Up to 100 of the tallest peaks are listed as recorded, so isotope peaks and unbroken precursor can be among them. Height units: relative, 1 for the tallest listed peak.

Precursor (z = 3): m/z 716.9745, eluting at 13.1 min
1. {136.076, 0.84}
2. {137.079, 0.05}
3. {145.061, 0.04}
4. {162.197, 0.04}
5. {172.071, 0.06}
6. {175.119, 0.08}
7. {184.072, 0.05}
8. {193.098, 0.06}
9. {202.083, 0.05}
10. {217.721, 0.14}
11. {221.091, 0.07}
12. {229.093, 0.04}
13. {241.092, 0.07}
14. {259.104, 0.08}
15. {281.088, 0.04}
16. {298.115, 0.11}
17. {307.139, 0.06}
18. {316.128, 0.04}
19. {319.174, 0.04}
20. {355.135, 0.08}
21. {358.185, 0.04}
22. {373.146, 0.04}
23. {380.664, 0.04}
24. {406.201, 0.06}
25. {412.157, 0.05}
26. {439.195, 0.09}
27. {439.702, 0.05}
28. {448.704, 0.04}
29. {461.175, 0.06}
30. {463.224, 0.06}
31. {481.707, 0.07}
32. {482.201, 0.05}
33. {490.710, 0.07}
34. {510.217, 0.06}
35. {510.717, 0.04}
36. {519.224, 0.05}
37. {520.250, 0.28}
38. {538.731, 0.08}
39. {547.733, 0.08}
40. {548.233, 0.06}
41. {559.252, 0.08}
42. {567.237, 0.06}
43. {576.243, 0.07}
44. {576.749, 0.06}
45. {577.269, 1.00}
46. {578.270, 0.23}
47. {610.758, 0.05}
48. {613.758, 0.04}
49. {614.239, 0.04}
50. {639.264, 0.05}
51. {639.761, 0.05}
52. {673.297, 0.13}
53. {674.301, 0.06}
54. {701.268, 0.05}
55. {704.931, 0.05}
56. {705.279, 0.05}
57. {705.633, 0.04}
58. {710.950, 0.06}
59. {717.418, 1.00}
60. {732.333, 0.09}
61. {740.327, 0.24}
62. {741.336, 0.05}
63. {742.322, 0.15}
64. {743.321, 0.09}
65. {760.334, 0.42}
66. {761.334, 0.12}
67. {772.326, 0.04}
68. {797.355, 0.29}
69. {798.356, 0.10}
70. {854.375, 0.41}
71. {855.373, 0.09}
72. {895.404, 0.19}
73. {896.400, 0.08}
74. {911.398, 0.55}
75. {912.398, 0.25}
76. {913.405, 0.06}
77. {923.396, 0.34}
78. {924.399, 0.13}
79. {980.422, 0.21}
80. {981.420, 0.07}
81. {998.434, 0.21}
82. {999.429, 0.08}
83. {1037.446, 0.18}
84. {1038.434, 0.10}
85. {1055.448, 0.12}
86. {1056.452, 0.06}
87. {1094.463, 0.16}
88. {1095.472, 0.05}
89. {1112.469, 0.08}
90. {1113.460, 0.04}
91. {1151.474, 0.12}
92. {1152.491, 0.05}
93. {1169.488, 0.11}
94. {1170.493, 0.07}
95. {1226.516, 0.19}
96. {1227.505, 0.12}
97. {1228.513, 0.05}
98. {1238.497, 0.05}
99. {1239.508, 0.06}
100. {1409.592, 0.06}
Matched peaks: 175.119 y1 +R; 319.174 y3 +GS; 406.201 y4 +S; 463.224 y5 +G; 520.250 y6 +G; 577.269 y7 +G; 740.327 y8 +Y; 797.355 y9 +G; 854.375 y10 +G; 911.398 y11 +G; 998.434 y12 +S; 1055.448 y13 +G; 1112.469 y14 +G; 1169.488 y15 +G; 1226.516 y16 +G; 613.758 y16^2+; 202.083 b2 +(+57.02)-GS; 358.185 b3 +R; 559.252 b6 +GGS; 673.297 b8 +GG; 760.334 b9 +S; 380.664 b9^2+; 923.396 b10 +Y; 980.422 b11 +G; 490.710 b11^2+; 1037.446 b12 +G; 519.224 b12^2+; 1094.463 b13 +G; 547.733 b13^2+; 1151.474 b14 +G; 576.243 b14^2+; 1238.497 b15 +S; 1409.592 b18 +GGG; 705.279 b18^2+; 1038.434 y13-NH3; 184.072 b2-H2O; 742.322 b9-H2O; 481.707 b11-H2O^2+; 482.201 b11-NH3^2+; 510.217 b12-H2O^2+; 538.731 b13-H2O^2+; 567.237 b14-H2O^2+; 610.758 b15-H2O^2+; 639.264 b16-H2O^2+; 639.761 b16-NH3^2+; 895.404 a10; 145.061 GS internal; 172.071 GGG internal; 193.098 YG-CO internal; 221.091 YG internal; 229.093 GGGG internal; 259.104 GGSG internal; 136.076 Y immonium; 137.079 Y immonium iso1; 510.717 b12-H2O^2+ iso1; 548.233 b13^2+ iso1; 576.749 b14^2+ iso1; 578.270 y7 iso1; 674.301 b8 iso1; 741.336 y8 iso1; 743.321 b9-H2O iso1; 761.334 b9 iso1; 798.356 y9 iso1; 855.373 y10 iso1; 896.400 a10 iso1; 912.398 y11 iso1; 913.405 y11 iso2; 924.399 b10 iso1; 981.420 b11 iso1; 999.429 y12 iso1; 1056.452 y13 iso1; 1095.472 b13 iso1; 1170.493 y15 iso1; 1239.508 b15 iso1
Peptide: (+57.02)-GSRGGSGGSYGGGGSGGGYGGGSGSR [75%]
Neutral mass: 2147.902 Da

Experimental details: The sample material stems from Homo sapiens. Digestion: trypsin. Tandem mass spectra were obtained on Q Exactive by means of HCD fragmentation.